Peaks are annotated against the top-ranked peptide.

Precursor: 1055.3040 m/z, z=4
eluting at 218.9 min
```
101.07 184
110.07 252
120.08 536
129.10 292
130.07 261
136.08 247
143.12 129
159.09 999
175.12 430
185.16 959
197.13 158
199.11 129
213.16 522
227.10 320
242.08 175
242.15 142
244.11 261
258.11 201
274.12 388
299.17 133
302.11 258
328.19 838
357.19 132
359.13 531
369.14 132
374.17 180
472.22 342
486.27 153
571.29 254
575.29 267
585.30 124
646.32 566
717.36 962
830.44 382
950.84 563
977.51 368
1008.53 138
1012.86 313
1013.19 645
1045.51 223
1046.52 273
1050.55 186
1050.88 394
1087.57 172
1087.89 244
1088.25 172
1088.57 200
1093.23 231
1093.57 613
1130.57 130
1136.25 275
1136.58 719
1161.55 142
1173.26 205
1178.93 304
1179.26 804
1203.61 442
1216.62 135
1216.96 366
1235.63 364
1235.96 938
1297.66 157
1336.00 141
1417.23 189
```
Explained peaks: 101.07 is imm Q; 110.07 is imm H; 120.08 is imm F; 136.08 is imm Y; 159.09 is imm W; 175.12 is y1; 185.16 is a2; 199.11 is internal PE-CO; 213.16 is b2; 227.10 is internal PE; 242.15 is internal LQ; 244.11 is internal WG; 258.11 is internal QE; 274.12 is internal DW-CO; 299.17 is internal GLQ; 302.11 is internal DW; 328.19 is b3; 357.19 is internal WGL; 359.13 is internal DWG; 374.17 is internal PEF; 472.22 is internal LDWG; 571.29 is b5; 575.29 is y5; 646.32 is y6; 717.36 is y7; 830.44 is y8; 950.84 is y25+++; 977.51 is y9; 1008.53 is y18++; 1012.86 is y26+++; 1013.19 is y26+++ M+1; 1050.55 is y27+++; 1050.88 is y27+++ M+1; 1093.23 is y28+++; 1093.57 is y28+++ M+1; 1136.25 is y29+++; 1136.58 is y29+++ M+1; 1178.93 is y30+++; 1179.26 is y30+++ M+1; 1203.61 is y11; 1216.62 is y31+++; 1216.96 is y31+++ M+1; 1235.63 is y32+++; 1235.96 is y32+++ M+1; 1297.66 is y33+++; 1336.00 is y34+++; 1417.23 is y25-NH3++
Potential peptides: {"VLDWGLQEQLWPHMEALRPRPSVYIPEFIAANQSAR": 0.99}
Intensity explained: 85%
Backbone bonds with an ion: 18 of 35
Protein: Inositol-3-phosphate synthase 1 (ISYNA1, Q9NPH2)
Protein positions: 156-191
Species: Homo sapiens
Order taken from the database: V1-L2, P12-R18, P19-I25, P26-E27, N32-A35

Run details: The sample was sourced from Homo sapiens. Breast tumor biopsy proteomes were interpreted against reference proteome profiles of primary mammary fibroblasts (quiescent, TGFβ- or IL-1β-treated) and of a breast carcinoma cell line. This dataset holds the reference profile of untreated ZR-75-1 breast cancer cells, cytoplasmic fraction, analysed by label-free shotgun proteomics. Conditions of this sample: strain: ZR-75-1; material: cultured breast cancer cells; health: breast carcinoma cell line; method: label-free LC-MS/MS, Q Exactive. Proteins were subjected to digestion with trypsin. Spectra were acquired by HCD fragmentation.